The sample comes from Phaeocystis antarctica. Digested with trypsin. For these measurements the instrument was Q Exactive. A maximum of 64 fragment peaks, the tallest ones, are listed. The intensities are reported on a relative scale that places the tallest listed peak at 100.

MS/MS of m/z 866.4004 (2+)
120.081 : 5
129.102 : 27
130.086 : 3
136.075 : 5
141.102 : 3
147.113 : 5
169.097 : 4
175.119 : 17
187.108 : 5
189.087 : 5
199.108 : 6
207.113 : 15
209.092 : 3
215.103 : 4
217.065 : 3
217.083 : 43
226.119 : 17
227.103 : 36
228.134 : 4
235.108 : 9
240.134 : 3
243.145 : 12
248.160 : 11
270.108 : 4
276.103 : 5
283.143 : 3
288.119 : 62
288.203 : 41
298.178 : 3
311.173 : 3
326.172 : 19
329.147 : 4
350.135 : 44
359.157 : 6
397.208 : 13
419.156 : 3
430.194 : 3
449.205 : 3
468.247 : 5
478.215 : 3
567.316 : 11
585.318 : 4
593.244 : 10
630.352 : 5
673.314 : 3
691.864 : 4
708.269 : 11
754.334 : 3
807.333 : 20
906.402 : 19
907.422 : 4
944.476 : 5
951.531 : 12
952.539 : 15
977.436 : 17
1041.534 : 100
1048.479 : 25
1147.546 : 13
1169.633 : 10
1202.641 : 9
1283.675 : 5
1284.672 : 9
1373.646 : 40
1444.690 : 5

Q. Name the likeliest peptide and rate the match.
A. TDAAPEVAAVVDDDDTK
Estimated probability: 0.99

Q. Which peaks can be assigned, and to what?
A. b3 288.119; b2 217.083; y13 1373.646; y1-H2O 129.102; y10 1048.479; y7 807.333; int PEV 326.172; y8 906.402; y9 977.436; y11 1147.546; int APEV 397.208; y2 248.160; int PEVAAV 567.316; y6 708.269; y5 593.244; b4 359.157; int PEVAA 468.247; y1 147.113; y14 1444.690; a2 189.087; b3-H2O 270.108; y4 478.215; int AAP 240.134; y1-NH3 130.086

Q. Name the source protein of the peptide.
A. Uncharacterized protein (PANT1444_LOCUS7635, A0A7S0EGB2), residues 101 to 117.